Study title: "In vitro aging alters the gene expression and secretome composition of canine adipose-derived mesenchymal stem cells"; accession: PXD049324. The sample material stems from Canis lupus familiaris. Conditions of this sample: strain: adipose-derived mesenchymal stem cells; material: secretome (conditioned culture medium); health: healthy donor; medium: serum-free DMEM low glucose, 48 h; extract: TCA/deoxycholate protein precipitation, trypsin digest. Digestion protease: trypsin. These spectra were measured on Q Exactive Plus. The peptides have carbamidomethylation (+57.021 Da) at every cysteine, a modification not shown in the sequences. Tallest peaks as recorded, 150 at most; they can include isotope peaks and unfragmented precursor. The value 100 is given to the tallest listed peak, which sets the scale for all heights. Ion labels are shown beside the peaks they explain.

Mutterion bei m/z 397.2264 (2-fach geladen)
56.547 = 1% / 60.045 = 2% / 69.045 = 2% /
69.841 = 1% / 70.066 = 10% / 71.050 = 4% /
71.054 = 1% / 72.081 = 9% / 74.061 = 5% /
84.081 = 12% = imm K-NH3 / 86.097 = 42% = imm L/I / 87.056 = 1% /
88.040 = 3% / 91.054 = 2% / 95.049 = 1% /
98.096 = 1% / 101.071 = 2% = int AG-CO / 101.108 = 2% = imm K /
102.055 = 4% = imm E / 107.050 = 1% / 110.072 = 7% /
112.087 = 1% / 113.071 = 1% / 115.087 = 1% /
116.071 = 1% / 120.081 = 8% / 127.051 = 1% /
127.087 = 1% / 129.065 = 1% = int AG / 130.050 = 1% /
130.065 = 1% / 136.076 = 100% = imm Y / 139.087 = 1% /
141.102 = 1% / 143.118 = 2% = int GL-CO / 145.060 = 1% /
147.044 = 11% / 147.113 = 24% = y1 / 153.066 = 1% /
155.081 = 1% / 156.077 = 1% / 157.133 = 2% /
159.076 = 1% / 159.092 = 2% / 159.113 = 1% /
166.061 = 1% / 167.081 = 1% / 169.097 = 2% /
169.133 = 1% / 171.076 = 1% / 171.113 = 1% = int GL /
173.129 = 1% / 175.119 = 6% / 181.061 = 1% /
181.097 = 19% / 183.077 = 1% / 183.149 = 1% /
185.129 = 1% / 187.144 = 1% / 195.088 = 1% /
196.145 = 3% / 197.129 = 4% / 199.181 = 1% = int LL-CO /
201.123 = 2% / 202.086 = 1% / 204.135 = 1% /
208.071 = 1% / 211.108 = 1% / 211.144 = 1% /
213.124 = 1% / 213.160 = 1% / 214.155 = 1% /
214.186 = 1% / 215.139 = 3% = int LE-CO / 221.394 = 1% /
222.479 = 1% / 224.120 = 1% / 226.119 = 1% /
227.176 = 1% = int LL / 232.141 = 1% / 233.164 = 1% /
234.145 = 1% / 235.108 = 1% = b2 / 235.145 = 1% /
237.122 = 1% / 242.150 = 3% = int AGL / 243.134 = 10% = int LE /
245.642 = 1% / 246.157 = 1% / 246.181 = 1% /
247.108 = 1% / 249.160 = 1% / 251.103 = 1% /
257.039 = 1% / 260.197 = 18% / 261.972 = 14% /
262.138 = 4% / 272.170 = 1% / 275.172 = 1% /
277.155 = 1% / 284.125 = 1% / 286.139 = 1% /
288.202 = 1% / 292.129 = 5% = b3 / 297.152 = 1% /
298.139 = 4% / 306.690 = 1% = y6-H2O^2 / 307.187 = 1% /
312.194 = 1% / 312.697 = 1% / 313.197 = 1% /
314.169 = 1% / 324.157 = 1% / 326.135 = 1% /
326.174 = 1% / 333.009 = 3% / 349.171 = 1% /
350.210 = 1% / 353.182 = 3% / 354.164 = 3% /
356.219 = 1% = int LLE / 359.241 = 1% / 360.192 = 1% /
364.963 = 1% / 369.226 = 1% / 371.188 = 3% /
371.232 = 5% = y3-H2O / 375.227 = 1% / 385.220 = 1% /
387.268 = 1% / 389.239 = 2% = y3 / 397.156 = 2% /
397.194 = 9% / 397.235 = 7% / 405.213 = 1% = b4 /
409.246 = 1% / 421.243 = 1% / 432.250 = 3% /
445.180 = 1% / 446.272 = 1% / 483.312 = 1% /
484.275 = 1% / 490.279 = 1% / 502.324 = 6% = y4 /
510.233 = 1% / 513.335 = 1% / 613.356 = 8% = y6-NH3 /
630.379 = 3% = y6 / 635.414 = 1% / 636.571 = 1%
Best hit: YAGLLEK
Match confidence: 0.40
Alternative assignments: SGFLELK 0.20
Precursor neutral mass: 792.438 Da